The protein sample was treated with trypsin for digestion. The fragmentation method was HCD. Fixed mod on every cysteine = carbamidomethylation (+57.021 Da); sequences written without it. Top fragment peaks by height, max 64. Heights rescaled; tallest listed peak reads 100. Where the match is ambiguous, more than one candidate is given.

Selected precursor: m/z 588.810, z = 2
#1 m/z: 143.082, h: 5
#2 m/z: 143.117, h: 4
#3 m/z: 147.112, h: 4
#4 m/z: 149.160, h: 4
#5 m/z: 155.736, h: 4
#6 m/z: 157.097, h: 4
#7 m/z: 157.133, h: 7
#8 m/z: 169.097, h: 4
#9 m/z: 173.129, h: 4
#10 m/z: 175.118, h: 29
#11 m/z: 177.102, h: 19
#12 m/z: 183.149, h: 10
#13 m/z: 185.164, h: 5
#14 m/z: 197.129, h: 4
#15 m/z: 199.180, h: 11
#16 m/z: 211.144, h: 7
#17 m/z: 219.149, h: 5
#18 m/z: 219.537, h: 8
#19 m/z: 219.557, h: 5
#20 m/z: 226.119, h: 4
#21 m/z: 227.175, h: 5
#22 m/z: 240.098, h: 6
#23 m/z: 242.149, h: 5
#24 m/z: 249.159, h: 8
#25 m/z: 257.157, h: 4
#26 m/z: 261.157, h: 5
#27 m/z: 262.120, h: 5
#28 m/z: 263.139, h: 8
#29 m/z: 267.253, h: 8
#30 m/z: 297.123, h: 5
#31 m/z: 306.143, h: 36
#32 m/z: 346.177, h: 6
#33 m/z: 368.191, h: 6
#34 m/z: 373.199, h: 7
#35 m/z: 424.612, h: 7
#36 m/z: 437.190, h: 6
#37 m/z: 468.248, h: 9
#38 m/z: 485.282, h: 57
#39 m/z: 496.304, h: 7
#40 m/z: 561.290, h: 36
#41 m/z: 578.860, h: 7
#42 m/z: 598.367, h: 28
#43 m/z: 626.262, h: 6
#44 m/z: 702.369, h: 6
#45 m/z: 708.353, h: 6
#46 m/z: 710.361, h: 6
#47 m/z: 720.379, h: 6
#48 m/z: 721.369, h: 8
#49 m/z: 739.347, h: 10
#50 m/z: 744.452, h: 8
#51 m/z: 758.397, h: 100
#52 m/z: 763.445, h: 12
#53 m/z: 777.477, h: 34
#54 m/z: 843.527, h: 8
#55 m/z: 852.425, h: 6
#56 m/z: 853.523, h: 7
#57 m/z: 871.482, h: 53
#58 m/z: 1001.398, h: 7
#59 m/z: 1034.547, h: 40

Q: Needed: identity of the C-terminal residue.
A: Arginine (R).

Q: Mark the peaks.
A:
143.082 b1
175.118 y1
183.149 LP-CO internal
211.144 LP internal
257.157 y2-NH3
306.143 b2
485.282 y4
598.367 y5
758.397 y6
871.482 y7
1034.547 y8

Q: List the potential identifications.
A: [Carbamyl]-VYLCLPNVR
Confidence: 90%
Other candidates: none

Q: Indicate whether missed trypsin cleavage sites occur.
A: Zero missed sites.